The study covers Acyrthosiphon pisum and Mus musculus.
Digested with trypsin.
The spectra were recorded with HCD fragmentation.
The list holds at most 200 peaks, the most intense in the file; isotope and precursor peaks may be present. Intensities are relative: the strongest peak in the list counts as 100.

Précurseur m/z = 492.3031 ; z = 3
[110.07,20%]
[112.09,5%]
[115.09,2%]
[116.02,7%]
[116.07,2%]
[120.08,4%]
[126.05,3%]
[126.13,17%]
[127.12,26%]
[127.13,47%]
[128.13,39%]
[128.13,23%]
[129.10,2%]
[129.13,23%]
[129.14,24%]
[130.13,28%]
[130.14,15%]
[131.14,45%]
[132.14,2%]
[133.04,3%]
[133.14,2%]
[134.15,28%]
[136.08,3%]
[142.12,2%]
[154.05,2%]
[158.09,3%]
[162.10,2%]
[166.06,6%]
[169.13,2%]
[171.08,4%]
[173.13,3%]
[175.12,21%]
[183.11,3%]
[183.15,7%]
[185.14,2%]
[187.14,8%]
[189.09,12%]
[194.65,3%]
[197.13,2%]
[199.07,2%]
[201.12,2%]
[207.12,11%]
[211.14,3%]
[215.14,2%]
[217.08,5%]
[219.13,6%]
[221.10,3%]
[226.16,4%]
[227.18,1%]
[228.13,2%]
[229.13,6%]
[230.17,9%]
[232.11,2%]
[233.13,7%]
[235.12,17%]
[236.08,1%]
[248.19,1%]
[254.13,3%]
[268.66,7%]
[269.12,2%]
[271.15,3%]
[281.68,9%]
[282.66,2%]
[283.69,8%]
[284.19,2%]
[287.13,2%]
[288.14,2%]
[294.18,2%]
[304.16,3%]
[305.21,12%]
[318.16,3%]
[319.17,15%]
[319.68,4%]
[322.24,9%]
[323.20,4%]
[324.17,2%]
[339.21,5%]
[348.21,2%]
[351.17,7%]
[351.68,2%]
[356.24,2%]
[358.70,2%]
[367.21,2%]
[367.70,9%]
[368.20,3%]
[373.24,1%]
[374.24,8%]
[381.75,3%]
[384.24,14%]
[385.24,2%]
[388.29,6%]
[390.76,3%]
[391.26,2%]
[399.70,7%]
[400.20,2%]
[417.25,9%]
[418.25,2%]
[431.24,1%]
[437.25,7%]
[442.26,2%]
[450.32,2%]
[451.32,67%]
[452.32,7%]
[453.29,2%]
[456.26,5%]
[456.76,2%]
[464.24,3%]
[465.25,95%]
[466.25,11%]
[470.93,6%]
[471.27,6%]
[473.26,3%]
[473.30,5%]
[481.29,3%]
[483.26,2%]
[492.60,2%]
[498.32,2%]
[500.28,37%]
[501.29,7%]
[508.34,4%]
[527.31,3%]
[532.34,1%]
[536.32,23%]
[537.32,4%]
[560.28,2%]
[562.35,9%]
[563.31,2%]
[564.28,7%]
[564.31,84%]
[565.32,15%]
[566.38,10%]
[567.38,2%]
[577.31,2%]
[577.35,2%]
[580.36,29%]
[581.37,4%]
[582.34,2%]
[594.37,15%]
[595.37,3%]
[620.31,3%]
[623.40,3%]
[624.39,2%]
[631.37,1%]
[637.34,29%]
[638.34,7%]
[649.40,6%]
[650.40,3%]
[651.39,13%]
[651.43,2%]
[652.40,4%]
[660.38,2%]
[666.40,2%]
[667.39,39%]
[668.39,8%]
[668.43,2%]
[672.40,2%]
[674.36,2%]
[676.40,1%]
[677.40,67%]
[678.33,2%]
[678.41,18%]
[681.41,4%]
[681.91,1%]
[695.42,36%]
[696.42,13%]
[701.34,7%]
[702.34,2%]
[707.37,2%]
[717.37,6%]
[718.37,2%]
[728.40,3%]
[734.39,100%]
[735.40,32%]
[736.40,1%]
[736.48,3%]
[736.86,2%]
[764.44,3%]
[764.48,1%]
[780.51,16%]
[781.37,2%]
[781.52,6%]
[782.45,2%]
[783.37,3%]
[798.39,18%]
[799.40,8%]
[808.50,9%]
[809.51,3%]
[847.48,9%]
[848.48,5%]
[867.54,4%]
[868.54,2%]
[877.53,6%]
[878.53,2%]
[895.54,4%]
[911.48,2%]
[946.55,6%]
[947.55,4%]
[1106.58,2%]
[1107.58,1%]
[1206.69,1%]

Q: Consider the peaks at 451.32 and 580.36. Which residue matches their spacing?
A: Delta = 129.04; match: glutamate (E) (residue mass 129.04).

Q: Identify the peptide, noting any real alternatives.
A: LNRPLTLSEK[TMTpro]
Match confidence: confident, 99%
Runners-up: none

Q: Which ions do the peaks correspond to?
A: y1 451.32, y1^2+ 226.16, y2 580.36, y3 667.39, y8^2+ 624.39, y9^2+ 681.41, b2 228.13, b3 384.24, b4 481.29, b5 594.37, b6 695.42, b6^2+ 348.21, b7 808.50, b8 895.54, y2-H2O 562.35, y2-H2O^2+ 281.68, y9-H2O^2+ 672.40, b3-NH3 367.21, b5-NH3 577.35, b6-H2O 677.40, b6-H2O^2+ 339.21, b8-H2O 877.53, a3 356.24, a4 453.29, a5 566.38, a7 780.51, a8 867.54, int NRP 368.20, immonium R-NH3 112.09, tag ion 305.21, tag reporter 126.13, tag reporter 127.12, tag reporter 127.13, tag reporter 128.13, tag reporter 128.13, tag reporter 129.13, tag reporter 129.14, tag reporter 130.13, tag reporter 130.14, tag reporter 131.14, tag reporter 132.14, tag reporter 133.14, tag reporter 134.15, b3 M+1 385.24, y1 M+1 452.32, a5 M+1 567.38, y2 M+1 581.37, b5 M+1 595.37, y3 M+1 668.39, b6-H2O M+1 678.41, y9^2+ M+1 681.91, b6 M+1 696.42, a7 M+1 781.52, b7 M+1 809.51, a8 M+1 868.54, b8-H2O M+1 878.53

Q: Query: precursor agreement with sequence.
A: Calculation gives m/z 492.3019, hence an error of +2.4 ppm.

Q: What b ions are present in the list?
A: b2, b3, b4, b5, b6, b7 and b8.